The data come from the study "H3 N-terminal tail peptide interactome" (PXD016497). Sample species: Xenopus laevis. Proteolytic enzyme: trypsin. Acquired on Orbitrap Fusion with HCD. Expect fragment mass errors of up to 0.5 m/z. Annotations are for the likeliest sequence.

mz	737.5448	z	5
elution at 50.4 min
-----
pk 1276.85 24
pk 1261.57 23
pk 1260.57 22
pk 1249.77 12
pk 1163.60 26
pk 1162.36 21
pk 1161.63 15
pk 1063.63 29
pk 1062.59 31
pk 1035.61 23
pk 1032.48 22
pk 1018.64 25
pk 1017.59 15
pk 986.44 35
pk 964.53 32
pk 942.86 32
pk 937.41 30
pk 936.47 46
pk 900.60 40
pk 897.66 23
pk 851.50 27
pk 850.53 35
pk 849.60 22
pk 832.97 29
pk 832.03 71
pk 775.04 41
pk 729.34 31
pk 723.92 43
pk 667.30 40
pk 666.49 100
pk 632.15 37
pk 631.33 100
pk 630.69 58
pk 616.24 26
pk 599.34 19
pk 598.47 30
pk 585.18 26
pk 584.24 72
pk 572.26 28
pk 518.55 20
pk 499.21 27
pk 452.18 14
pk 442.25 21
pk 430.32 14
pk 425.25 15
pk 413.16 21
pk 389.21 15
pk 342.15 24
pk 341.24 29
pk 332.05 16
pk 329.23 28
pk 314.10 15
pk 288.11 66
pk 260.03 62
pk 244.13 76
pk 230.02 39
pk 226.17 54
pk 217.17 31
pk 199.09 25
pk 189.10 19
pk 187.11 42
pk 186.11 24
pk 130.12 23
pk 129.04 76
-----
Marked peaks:
mz,ion
244.13,y2
187.11,y3^2
430.32,y4
584.24,y6
425.25,y8^2
936.47,y9
1035.61,y10
518.55,y10^2
1163.60,y11
1260.57,y12
666.49,y13^2
723.92,y14^2
832.03,y16^2
897.66,y17^2
1161.63,y22^2
1276.85,y24^2
288.11,b2
389.21,b3
616.24,b5
729.34,b6
129.04,y1-18
226.17,y2-18
413.16,y4-17
499.21,b4-18
260.03,a2
585.18,y6+i
937.41,y9+i
Candidate: TWTQVLMGQSDDKADVDMDTDAPQVSHKPGGEPK - 0.99
Modifications: none; Monoisotopic mass: 3682.6879 Da; Precursor mass error: -0.1 ppm; Bonds covered: 19 of 33; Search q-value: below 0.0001; From protein: Cytoplasmic dynein 1 heavy chain 1 (dync1h1.L, A0A1L8F9X9); Position in protein: 920-953